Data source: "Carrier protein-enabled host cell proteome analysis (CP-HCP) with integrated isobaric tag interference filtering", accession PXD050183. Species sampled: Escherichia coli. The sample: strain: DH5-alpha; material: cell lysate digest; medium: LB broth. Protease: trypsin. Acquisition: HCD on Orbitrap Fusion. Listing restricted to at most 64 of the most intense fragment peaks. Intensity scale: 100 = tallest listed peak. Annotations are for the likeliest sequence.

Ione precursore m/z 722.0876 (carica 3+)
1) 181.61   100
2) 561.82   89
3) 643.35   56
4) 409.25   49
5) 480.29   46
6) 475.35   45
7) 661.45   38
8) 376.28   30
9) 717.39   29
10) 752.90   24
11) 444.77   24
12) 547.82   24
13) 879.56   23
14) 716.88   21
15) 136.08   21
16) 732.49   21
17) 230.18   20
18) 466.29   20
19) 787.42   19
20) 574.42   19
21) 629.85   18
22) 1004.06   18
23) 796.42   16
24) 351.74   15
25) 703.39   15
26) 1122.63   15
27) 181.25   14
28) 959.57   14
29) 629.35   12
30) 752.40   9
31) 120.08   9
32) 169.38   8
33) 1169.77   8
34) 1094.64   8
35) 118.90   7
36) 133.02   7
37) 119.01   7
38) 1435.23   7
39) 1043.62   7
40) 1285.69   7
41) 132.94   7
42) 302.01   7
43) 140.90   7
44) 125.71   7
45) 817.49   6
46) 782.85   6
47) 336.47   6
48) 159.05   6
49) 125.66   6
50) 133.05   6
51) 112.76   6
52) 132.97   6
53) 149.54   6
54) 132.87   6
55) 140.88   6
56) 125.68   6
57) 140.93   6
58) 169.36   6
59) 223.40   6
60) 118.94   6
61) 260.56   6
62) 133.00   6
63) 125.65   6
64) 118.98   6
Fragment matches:
y1	376.28
y2	475.35
y3	574.42
y4	661.45
y5	732.49
y6	879.56
b2^2+	351.74
b3	817.49
b3^2+	409.25
b4^2+	444.77
b5	959.57
b5^2+	480.29
b6	1122.63
b6^2+	561.82
b7	1285.69
b7^2+	643.35
b8^2+	716.88
b9^2+	752.40
y9-18^2+	629.85
b10-17^2+	787.42
a6	1094.64
imm(F)	120.08
imm(Y)	136.08
b8^2+ iso1	717.39
Candidate peptides:
- [+229.1629]-K[+229.1629]DDAAYYFASVVK[+229.1629]	99%
Modified residues: a TMT 6/10/11-plex tag on the N-terminus, a TMT 6/10/11-plex tag on K1 and a TMT 6/10/11-plex tag on K13
Molecular formula: C93[13C]12H161N18[15N]3O27
Calculated monoisotopic mass: 2163.2184 Da
Matched intensity: 58%
Bonds covered: 11 of 12
Species: Escherichia coli
Measured neutral mass: 2163.241 Da
Order not shown by the fragments: K1-D2